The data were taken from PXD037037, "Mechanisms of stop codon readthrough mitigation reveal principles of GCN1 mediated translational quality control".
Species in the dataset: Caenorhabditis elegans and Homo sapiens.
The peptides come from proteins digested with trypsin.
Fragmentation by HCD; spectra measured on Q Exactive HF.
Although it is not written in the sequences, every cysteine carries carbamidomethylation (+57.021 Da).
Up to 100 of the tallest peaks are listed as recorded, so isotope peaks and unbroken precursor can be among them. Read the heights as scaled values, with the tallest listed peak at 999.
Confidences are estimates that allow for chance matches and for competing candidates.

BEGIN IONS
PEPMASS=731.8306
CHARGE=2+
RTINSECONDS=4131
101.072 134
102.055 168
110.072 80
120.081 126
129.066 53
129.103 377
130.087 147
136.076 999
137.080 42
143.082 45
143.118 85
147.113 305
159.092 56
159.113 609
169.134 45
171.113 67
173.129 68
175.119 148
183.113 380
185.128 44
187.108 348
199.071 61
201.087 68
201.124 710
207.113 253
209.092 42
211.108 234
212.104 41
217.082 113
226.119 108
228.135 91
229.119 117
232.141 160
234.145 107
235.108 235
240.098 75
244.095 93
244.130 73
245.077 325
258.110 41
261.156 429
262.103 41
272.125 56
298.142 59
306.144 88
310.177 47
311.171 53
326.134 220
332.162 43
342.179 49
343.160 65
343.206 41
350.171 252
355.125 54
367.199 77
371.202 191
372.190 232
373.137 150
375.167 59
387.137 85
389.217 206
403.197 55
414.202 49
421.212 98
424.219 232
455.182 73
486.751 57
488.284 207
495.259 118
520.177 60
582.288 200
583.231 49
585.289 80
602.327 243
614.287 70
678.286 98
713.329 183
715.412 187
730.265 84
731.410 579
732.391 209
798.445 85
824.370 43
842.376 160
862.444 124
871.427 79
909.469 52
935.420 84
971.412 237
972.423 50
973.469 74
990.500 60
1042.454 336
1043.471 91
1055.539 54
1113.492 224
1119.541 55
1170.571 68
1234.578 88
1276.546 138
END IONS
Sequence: SVYAAEEMSAGGYK (0.99)
Modified residues: none
Molecular formula: C63H95N15O23S
Calculated mass: 1461.6446 Da
Intensity explained: 38%
Backbone bonds with an ion: 12 of 13
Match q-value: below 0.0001
Source protein: Cysteine-rich protein 1 (mlp-1, Q9GP96)
Order taken from the database: S1-V2
Ion assignments:
- immonium E, 102.055
- y1-H2O, 129.103
- y1-NH3, 130.087
- immonium Y, 136.076
- immonium Y isotope, 137.080
- y1, 147.113
- a2, 159.113
- b2, 187.108
- int AAE, 272.125
- int YAA, 306.144
- y2, 310.177
- b3-H2O, 332.162
- b3, 350.171
- y3, 367.199
- b4-H2O, 403.197
- b4, 421.212
- y4, 424.219
- y5, 495.259
- y6, 582.288
- y7, 713.329
- y8, 842.376
- y9, 971.412
- y9 isotope, 972.423
- y10, 1042.454
- y11, 1113.492
- y12, 1276.546
Probably co-isolated: EVDEQM(+15.99)LNVQNK, 2+, precursor 731.85. Ions: b2 229.119, y2 261.156, y3 389.217, y4 488.284, y5 602.327, y6 715.412, y7 862.444, y8 990.500, y9 1119.541, y10 1234.578